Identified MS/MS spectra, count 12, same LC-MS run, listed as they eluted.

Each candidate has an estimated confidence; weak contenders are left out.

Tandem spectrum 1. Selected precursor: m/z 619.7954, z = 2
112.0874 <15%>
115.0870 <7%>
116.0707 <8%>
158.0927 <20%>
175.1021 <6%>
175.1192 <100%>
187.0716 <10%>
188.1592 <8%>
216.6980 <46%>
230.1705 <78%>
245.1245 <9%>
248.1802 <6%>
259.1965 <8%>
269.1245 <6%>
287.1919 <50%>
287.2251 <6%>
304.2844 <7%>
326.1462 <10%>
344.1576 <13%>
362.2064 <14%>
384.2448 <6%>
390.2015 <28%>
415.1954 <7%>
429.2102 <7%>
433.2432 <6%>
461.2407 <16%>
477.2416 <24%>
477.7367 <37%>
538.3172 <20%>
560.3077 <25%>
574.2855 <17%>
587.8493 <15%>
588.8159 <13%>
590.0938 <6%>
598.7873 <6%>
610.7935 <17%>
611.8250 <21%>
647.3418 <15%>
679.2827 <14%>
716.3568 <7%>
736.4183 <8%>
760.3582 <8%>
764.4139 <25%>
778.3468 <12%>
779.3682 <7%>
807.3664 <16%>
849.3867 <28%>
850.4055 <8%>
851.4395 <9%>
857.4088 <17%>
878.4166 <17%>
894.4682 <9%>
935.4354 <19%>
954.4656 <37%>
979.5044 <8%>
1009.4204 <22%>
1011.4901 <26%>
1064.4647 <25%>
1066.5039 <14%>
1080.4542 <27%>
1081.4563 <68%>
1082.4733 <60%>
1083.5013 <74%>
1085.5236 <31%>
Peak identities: 112.0874: imm(R-NH3), 158.0927: y(1)-NH3, 175.1192: y(1), 230.1705: cleaved tag, 344.1576: y(3)-NH3, 362.2064: a(1), 390.2015: b(1), 415.1954: y(4)-NH3, 433.2432: a(2), 461.2407: b(2), 560.3077: b(3), 610.7935: precursor-H2O^2, 647.3418: b(4), 679.2827: y(6), 778.3468: y(7), 807.3664: b(5), 849.3867: y(8), 878.4166: b(6), 935.4354: b(7), 1064.4647: b(8)
Leading candidate: (tmt)-C(cam)AVSC(cam)AGER
ID confidence: near certain
Molecular formula: C45[13C]4H84N15[15N]O17S2; Explained intensity: 37%; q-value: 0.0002

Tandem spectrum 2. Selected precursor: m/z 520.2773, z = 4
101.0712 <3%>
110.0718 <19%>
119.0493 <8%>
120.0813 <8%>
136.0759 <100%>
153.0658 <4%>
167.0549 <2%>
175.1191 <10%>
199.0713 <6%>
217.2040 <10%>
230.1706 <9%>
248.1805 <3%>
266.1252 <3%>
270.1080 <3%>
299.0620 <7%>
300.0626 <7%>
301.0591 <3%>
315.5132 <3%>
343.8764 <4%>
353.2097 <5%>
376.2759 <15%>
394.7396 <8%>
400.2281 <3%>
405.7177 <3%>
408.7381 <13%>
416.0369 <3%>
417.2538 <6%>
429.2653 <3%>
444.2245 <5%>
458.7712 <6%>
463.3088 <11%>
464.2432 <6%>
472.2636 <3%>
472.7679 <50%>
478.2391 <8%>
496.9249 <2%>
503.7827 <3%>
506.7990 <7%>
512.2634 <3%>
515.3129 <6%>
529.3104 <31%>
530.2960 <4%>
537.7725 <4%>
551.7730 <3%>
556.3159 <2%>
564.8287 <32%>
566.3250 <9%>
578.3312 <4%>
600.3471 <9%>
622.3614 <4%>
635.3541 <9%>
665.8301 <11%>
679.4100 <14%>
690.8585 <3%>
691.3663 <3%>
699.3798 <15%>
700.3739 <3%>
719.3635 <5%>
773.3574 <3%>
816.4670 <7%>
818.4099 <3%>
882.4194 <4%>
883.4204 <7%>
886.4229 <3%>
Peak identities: 110.0718: imm(H), 120.0813: imm(F), 230.1706: cleaved tag, 376.2759: y(1), 444.2245: b(9)^3, 463.3088: y(2), 464.2432: b(2)-NH3, 478.2391: b(6)^2, 551.7730: b(7)^2, 578.3312: y(3), 635.3541: y(4), 665.8301: b(9)^2, 818.4099: b(5)
Leading candidate: (tmt)-NHAHEHFLDLGDSK(tmt)
ID confidence: near certain
Molecular formula: C86[13C]8H142N24[15N]2O27; Explained intensity: 20%; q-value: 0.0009

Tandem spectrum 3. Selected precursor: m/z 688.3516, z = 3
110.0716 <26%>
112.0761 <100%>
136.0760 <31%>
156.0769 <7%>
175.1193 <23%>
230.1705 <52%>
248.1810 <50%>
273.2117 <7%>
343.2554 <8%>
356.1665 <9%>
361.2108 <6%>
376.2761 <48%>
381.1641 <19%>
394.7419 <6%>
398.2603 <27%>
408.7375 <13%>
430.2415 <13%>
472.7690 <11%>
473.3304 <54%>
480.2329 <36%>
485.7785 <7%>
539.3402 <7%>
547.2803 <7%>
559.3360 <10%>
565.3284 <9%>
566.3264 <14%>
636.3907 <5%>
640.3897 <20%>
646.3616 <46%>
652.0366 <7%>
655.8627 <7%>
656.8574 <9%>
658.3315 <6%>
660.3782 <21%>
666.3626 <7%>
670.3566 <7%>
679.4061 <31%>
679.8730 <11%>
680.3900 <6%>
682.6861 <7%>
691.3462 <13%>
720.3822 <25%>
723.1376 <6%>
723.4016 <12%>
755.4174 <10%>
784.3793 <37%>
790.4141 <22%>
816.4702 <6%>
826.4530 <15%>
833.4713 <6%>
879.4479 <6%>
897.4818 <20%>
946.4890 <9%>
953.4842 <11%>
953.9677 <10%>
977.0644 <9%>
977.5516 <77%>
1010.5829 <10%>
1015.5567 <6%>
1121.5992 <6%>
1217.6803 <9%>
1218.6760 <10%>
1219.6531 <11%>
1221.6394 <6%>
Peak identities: 136.0760: imm(Y), 230.1705: cleaved tag, 376.2761: y(1), 473.3304: y(2), 636.3907: y(3), 691.3462: b(5), 790.4141: b(6), 953.4842: b(7)
Leading candidate: (tmt)-SSEGTVYNDGTSYPK(tmt)
ID confidence: very likely
Molecular formula: C84[13C]8H141N19[15N]2O32; Explained intensity: 21%; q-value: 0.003; Protein match: Hephaestin (Heph, Q920H8)

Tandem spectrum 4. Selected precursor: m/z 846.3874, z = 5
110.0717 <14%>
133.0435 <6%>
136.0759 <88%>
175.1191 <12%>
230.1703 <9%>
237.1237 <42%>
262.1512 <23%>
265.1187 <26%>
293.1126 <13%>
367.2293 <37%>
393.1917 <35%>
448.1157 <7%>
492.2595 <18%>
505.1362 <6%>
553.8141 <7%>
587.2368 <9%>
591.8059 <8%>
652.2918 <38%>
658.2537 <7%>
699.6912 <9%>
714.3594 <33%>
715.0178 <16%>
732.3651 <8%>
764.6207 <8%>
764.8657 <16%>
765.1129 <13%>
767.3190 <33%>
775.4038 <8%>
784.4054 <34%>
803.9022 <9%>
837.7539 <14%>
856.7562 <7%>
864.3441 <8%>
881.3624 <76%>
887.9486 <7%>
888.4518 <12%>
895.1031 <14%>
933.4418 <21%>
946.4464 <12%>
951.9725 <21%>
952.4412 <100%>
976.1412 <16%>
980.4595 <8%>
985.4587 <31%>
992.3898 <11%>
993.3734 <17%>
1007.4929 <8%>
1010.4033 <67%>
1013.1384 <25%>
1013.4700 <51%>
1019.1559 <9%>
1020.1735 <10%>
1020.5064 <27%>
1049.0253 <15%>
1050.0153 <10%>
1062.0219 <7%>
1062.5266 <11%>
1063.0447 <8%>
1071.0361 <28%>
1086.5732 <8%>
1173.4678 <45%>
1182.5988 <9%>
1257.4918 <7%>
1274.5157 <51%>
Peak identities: 110.0717: imm(H), 133.0435: imm(C(cam)), 136.0759: imm(Y), 175.1191: y(1), 230.1703: cleaved tag, 237.1237: int(TY-CO), 262.1512: y(2), 265.1187: int(TY), 293.1126: int(YE), 367.2293: b(1), 393.1917: y(3), 448.1157: int(C(cam)GDD), 492.2595: y(4), 553.8141: b(7)^2, 587.2368: y(9)^2, 652.2918: y(5), 658.2537: int(PIC(cam)GDD), 714.3594: b(16)^3, 767.3190: y(6), 784.4054: b(18)^3, 803.9022: b(11)^2, 837.7539: b(19)^3, 856.7562: b(20)^3, 864.3441: y(7)-NH3, 881.3624: y(7), 887.9486: b(13)^2, 888.4518: b(13)^2 13C, 895.1031: b(21)^3, 933.4418: b(22)^3, 951.9725: b(14)^2, 952.4412: b(23)^3, 985.4587: b(24)^3, 992.3898: y(8)-H2O, 993.3734: y(8)-NH3, 1010.4033: y(8), 1019.1559: b(25)^3, 1020.5064: b(15)^2, 1062.0219: b(16)-H2O^2, 1062.5266: b(16)-NH3^2, 1071.0361: b(16)^2, 1173.4678: y(9), 1257.4918: y(10)-NH3, 1274.5157: y(10)
Leading candidate: (tmt)-HPEMLLRPENC(cam)PAQHTPIC(cam)GDDGVTYENDC(cam)VMSR
ID confidence: near certain
Molecular formula: C172[13C]4H276N51[15N]O59S5; Explained intensity: 80%; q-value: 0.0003; Protein match: Agrin (Agrn, P25304)

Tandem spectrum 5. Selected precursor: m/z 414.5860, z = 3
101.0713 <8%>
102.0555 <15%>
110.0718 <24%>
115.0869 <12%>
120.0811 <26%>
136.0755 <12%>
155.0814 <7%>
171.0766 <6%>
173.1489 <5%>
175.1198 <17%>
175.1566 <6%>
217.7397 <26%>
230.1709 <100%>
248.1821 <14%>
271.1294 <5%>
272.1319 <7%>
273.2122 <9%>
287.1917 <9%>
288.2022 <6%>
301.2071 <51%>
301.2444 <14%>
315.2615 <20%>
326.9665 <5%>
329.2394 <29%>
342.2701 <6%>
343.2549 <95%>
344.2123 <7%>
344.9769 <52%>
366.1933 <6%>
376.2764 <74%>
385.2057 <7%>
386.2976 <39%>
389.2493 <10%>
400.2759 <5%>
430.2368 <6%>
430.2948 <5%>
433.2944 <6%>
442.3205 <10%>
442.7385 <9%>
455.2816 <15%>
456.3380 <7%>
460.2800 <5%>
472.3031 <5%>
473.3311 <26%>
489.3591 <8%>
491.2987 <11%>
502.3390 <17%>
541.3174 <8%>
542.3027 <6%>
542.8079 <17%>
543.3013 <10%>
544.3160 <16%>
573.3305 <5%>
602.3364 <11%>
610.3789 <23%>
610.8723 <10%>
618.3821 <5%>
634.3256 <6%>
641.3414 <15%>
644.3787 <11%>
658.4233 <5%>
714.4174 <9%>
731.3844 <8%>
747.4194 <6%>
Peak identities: 102.0555: imm(E), 175.1198: y(1), 230.1709: cleaved tag, 287.1917: b(1), 288.2022: y(2), 301.2071: y(5)^2, 389.2493: y(3), 455.2816: b(3), 502.3390: y(4), 641.3414: b(5), 658.4233: y(6)
Leading candidate: (tmt)-GPAEGVLTLR
ID confidence: very likely
Molecular formula: C52[13C]4H97N14[15N]O16; Explained intensity: 25%; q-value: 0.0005

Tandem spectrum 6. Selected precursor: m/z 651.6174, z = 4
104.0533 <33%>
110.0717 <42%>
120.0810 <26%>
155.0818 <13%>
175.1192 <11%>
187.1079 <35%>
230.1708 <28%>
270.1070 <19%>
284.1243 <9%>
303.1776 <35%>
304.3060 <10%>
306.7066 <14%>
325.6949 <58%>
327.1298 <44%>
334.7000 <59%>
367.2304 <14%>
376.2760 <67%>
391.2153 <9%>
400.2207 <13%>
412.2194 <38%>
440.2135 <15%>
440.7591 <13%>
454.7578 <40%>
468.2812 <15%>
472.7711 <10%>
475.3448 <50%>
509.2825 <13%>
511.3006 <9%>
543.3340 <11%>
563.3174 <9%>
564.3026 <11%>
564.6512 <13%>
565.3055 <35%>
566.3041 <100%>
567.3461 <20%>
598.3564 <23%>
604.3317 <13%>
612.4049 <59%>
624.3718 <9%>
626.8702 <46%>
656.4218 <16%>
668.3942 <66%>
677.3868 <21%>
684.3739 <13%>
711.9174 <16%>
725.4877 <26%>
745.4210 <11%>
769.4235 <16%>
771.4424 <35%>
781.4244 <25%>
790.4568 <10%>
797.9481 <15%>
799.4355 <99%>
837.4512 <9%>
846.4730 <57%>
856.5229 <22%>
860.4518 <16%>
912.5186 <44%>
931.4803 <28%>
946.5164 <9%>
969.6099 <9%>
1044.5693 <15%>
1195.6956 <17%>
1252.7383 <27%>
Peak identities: 104.0533: imm(M), 110.0717: imm(H), 155.0818: int(PG), 230.1708: cleaved tag, 270.1070: int(PGD), 284.1243: int(GPE), 306.7066: y(3)^2, 325.6949: b(4)-H2O^2, 327.1298: int(PGDG), 334.7000: b(4)^2, 367.2304: b(1), 376.2760: y(1), 391.2153: b(5)-H2O^2, 400.2207: b(5)^2, 440.2135: int(PGDGI), 468.2812: b(2), 475.3448: y(2), 564.6512: y(14)^3, 567.3461: b(3), 598.3564: y(8)^2, 612.4049: y(3), 626.8702: y(9)^2, 668.3942: b(4), 711.9174: y(11)^2, 725.4877: y(4), 771.4424: a(5), 781.4244: b(5)-H2O, 797.9481: y(13)^2, 799.4355: b(5), 846.4730: y(14)^2, 856.5229: y(5), 912.5186: b(6), 969.6099: y(6), 1195.6956: y(8), 1252.7383: y(9)
Leading candidate: (tmt)-HTVTMIPGDGIGPELMLHVK(tmt)
ID confidence: near certain
Molecular formula: C111[13C]8H197N27[15N]2O31S2; Explained intensity: 65%; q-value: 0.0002; Protein match: Isocitrate dehydrogenase [NAD] subunit gamma 1, mitochondrial (Idh3g, P41565)

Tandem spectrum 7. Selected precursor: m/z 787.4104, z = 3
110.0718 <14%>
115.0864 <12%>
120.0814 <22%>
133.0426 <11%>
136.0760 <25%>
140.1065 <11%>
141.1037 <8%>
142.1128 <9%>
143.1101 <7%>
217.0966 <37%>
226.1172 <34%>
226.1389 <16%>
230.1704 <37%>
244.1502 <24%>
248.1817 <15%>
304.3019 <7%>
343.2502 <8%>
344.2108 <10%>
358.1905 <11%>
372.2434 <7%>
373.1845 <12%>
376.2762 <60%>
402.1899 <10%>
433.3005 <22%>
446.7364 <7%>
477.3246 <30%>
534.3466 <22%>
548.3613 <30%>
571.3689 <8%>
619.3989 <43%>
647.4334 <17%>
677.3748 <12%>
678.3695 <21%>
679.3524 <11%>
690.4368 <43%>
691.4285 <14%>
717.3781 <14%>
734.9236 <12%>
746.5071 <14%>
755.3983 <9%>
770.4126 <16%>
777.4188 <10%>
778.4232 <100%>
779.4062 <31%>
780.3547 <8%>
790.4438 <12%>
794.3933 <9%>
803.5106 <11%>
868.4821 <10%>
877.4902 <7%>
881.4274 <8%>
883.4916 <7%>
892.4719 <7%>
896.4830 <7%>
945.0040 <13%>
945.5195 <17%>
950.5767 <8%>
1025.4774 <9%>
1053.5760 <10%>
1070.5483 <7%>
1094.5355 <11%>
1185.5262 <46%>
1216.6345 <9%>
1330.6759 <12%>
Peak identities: 120.0814: imm(F), 133.0426: imm(C(cam)), 230.1704: cleaved tag, 343.2502: b(1), 373.1845: int(PQF), 376.2762: y(1), 477.3246: y(2), 548.3613: y(3), 619.3989: y(4), 690.4368: y(5), 794.3933: b(5), 803.5106: y(6), 881.4274: b(6), 950.5767: y(7), 1025.4774: b(8), 1185.5262: b(9)
Leading candidate: (tmt)-ISC(cam)FGSGSC(cam)PQFLAAATK(tmt)
ID confidence: near certain
Molecular formula: C98[13C]8H168N24[15N]2O30S2; Explained intensity: 34%; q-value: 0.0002; Protein match: Dual E2 ubiquitin-conjugating enzyme/E3 ubiquitin-protein ligase BIRC6 (Birc6, A0A0G2JZ53)

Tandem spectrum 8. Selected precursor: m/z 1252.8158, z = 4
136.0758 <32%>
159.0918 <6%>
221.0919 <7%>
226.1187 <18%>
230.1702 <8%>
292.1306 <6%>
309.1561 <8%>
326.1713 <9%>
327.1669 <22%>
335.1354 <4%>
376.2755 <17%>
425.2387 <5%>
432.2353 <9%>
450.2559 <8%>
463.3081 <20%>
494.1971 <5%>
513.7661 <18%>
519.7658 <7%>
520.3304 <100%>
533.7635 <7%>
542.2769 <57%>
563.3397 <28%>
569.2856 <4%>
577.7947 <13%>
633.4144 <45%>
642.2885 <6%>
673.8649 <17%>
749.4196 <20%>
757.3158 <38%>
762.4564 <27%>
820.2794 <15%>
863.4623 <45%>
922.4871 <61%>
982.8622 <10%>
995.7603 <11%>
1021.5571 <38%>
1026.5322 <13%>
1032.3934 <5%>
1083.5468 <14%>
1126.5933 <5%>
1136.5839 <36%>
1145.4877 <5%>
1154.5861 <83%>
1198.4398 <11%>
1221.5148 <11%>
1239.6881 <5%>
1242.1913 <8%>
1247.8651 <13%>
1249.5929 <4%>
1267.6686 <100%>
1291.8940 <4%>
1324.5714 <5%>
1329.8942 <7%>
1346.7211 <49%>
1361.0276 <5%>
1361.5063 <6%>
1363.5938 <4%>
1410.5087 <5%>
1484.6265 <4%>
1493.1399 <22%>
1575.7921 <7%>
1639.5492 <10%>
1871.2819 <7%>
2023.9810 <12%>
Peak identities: 136.0758: imm(Y), 159.0918: imm(W), 221.0919: int(YG), 226.1187: int(PQ), 230.1702: cleaved tag, 292.1306: int(YGA), 309.1561: int(PQT-H2O), 326.1713: int(DPI), 327.1669: int(PQT), 335.1354: int(NYG), 376.2755: y(1), 425.2387: int(PIDV), 450.2559: b(2), 463.3081: y(2), 494.1971: int(PGHSD), 520.3304: y(3), 563.3397: b(3), 633.4144: y(4), 642.2885: int(PQTWE), 673.8649: y(10)^2, 749.4196: b(4), 757.3158: int(PQTWED), 762.4564: y(5), 863.4623: b(5), 922.4871: y(6), 995.7603: y(25)^3, 1021.5571: y(7), 1026.5322: b(6), 1083.5468: b(7), 1126.5933: a(8), 1136.5839: y(8), 1154.5861: b(8), 1221.5148: b(30)^3, 1247.8651: y(31)^3, 1267.6686: b(9), 1329.8942: b(33)^3, 1346.7211: y(10), 1484.6265: y(25)-NH3^2, 1493.1399: y(25)^2, 1575.7921: y(12), 1871.2819: y(31)^2, 2023.9810: b(15)
Leading candidate: (tmt)-GYIWNYGAIPQTWEDPGHSDEHTGC(cam)C(cam)GDNDPIDVC(cam)EIGSK(tmt)
ID confidence: very likely
Molecular formula: C210[13C]8H317N55[15N]2O73S3; Explained intensity: 82%; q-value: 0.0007; Protein match: inorganic diphosphatase (Ppa1, Q499R7)

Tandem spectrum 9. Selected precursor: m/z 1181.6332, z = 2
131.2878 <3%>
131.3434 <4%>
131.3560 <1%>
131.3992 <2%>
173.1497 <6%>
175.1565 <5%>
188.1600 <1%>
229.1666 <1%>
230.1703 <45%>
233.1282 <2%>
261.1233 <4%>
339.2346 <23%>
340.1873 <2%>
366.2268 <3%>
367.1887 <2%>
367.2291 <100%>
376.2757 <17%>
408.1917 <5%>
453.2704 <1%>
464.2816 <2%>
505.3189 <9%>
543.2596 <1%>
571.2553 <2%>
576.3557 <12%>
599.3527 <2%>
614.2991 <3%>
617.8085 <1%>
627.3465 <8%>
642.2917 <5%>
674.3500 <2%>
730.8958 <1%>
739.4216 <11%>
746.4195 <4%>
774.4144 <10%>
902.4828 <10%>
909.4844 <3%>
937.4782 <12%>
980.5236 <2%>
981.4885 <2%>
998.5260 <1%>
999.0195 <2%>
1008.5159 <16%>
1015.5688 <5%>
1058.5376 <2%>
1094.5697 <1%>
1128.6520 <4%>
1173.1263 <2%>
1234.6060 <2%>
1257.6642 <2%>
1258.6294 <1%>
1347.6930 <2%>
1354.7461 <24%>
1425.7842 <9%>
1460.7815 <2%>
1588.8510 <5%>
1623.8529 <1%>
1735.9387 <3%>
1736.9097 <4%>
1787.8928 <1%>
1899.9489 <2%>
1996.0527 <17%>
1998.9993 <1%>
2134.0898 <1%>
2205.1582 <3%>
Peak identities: 230.1703: cleaved tag, 233.1282: int(PY-CO), 261.1233: int(PY), 339.2346: a(1), 340.1873: int(PEL), 367.2291: b(1), 376.2757: y(1), 408.1917: int(PYF), 453.2704: int(PELL), 464.2816: b(2), 505.3189: y(2), 571.2553: int(PYFY), 576.3557: y(3), 599.3527: a(3), 617.8085: b(8)^2, 627.3465: b(3), 642.2917: int(PYFYA), 674.3500: b(9)^2, 730.8958: b(10)^2, 739.4216: y(4), 746.4195: a(4), 774.4144: b(4), 902.4828: y(5), 909.4844: a(5), 937.4782: b(5), 980.5236: a(6), 998.5260: y(14)^2, 999.0195: y(14)^2 13C, 1008.5159: b(6), 1015.5688: y(6), 1128.6520: y(7), 1173.1263: precursor-NH3^2, 1234.6060: b(8), 1347.6930: b(9), 1354.7461: y(9), 1425.7842: y(10), 1460.7815: b(10), 1588.8510: y(11), 1623.8529: b(11)
Leading candidate: (tmt)-HPYFYAPELLYYAEK(tmt)
ID confidence: near certain
Molecular formula: C111[13C]8H166N20[15N]2O28; Explained intensity: 84%; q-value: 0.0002; Protein match: Albumin (Alb, P02770)

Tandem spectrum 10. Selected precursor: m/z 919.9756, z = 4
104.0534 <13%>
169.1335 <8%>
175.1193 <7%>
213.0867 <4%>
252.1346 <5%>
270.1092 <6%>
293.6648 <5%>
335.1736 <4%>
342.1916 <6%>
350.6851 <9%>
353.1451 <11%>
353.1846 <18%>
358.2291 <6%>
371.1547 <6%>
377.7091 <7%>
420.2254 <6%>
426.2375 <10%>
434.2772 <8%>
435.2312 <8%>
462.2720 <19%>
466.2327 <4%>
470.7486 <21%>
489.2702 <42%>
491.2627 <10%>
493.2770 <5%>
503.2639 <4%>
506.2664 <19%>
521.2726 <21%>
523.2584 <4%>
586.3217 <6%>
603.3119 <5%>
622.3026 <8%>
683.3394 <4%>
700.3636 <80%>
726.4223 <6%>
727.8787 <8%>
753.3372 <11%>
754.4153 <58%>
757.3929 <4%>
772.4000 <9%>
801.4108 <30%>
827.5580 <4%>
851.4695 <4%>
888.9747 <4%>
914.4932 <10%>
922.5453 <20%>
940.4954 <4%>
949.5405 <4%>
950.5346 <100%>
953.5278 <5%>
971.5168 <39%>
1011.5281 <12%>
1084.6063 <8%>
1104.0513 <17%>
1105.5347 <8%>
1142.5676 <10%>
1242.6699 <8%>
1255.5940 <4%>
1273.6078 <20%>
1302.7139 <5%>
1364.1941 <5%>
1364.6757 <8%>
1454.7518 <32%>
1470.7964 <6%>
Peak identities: 104.0534: imm(M), 175.1193: y(1), 213.0867: int(PD), 252.1346: int(PPG), 270.1092: int(PDG), 350.6851: y(6)^2, 353.1846: int(PPGT), 358.2291: b(2), 371.1547: int(PDGT), 420.2254: int(PAPPG), 462.2720: int(PPAPV), 489.2702: b(3), 491.2627: int(PPGPAA), 521.2726: int(PPGTPA), 586.3217: b(4), 603.3119: y(5), 683.3394: y(6)-NH3, 700.3636: y(6), 726.4223: a(6), 727.8787: y(14)^2, 754.4153: b(6), 801.4108: y(7), 851.4695: b(7), 914.4932: y(8), 922.5453: a(8), 950.5346: b(8), 971.5168: y(9), 1084.6063: y(10), 1104.0513: y(22)^2, 1242.6699: y(12), 1302.7139: b(12), 1364.1941: y(28)^2, 1454.7518: y(14), 1470.7964: b(14)
Leading candidate: (tmt)-GAMPPAPVPPGTPAPPGPAAMMPDGTLGLTPPTTER
ID confidence: near certain
Molecular formula: C160[13C]4H263N40[15N]O48S3; Explained intensity: 72%; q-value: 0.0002

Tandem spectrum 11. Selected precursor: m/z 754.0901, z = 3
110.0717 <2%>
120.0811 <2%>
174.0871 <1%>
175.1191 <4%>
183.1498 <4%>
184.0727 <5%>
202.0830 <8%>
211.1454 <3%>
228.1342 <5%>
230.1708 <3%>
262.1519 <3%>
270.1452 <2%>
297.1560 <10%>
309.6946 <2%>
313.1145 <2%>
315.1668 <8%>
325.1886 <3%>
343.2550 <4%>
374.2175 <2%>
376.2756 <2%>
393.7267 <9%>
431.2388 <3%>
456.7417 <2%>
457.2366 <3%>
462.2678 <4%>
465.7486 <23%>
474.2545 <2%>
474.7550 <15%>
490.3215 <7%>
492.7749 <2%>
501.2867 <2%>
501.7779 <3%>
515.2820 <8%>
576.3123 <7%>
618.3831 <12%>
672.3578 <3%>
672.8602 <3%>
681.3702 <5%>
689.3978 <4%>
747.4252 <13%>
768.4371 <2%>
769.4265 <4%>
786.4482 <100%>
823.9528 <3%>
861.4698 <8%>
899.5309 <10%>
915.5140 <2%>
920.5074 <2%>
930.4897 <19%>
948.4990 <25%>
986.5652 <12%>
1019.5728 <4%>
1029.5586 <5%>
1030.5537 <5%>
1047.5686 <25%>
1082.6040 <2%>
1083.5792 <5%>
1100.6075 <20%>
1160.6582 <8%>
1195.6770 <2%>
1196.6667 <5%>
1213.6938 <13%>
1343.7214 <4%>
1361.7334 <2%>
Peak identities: 120.0811: imm(F), 174.0871: int(NS-CO), 175.1191: y(1), 183.1498: int(LP-CO), 184.0727: int(NS-H2O), 202.0830: int(NS), 211.1454: int(LP), 228.1342: int(LN), 230.1708: cleaved tag, 262.1519: y(2), 297.1560: int(LNS-H2O), 315.1668: int(LNS), 325.1886: int(PLN), 343.2550: b(1), 393.7267: y(7)^2, 462.2678: y(4), 490.3215: b(2), 576.3123: y(5), 618.3831: b(3), 689.3978: y(6), 747.4252: b(4), 768.4371: y(7)-H2O, 769.4265: y(7)-NH3, 786.4482: y(7), 861.4698: b(5), 899.5309: y(8), 920.5074: a(6), 930.4897: b(6)-H2O, 948.4990: b(6), 986.5652: y(9), 1019.5728: a(7), 1029.5586: b(7)-H2O, 1030.5537: b(7)-H2O 13C, 1047.5686: b(7), 1082.6040: y(10)-H2O, 1083.5792: y(10)-NH3, 1100.6075: y(10), 1160.6582: b(8), 1195.6770: y(11)-H2O, 1196.6667: y(11)-NH3, 1213.6938: y(11), 1343.7214: b(10)-H2O, 1361.7334: b(10)
Leading candidate: (tmt)-LFQENSVLNSLPLNSLSR
ID confidence: near certain
Molecular formula: C97[13C]4H167N26[15N]O31; Explained intensity: 82%; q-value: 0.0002; Protein match: Renin receptor (Atp6ap2, Q6AXS4)

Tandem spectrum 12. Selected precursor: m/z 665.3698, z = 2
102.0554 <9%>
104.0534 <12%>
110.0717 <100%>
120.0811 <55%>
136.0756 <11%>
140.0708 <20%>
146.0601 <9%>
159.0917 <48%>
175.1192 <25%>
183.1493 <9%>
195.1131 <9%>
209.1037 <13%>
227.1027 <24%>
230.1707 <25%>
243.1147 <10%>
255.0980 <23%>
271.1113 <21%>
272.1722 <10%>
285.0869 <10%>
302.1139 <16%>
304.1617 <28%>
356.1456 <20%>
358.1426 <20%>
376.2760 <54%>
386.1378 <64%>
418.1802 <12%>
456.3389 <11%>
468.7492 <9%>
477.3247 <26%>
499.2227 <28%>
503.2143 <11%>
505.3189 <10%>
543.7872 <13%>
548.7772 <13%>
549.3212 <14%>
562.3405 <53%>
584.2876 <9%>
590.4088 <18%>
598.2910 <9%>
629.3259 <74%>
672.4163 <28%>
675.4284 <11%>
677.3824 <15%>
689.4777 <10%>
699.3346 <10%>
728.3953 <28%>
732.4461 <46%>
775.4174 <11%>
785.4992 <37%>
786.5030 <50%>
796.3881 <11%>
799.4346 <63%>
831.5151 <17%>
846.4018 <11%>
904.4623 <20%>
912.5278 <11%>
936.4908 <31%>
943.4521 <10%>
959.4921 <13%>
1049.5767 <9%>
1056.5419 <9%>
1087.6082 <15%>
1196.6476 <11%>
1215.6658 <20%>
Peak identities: 104.0534: imm(M), 230.1707: cleaved tag, 243.1147: a(2), 271.1113: b(2), 358.1426: a(3), 376.2760: y(1), 386.1378: b(3), 499.2227: b(4), 831.5151: y(5)
Leading candidate: (ac)-MPDIDLNLK(tmt)
ID confidence: very likely
Molecular formula: C56[13C]4H101N12[15N]O18S; Explained intensity: 17%; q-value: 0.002

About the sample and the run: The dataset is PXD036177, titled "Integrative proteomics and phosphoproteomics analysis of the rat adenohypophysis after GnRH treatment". Sample origin: Rattus norvegicus. The study asks how gonadotropin-releasing hormone (GnRH) stimulation changes protein abundance and protein phosphorylation in the rat adenohypophysis, in relation to FSH synthesis and secretion. Male rats received a GnRH analog (gonadorelin) or served as negative controls, three pooled replicates per group. Samples were TMT-labelled, combined, fractionated by high-pH HPLC and analysed for the proteome and an IMAC-enriched phosphoproteome. Recorded for this sample: material: adenohypophysis; multiplexed conditions: negative control and GnRH (gonadorelin) treated. The protease used was trypsin. Setup: Q Exactive HF, HCD.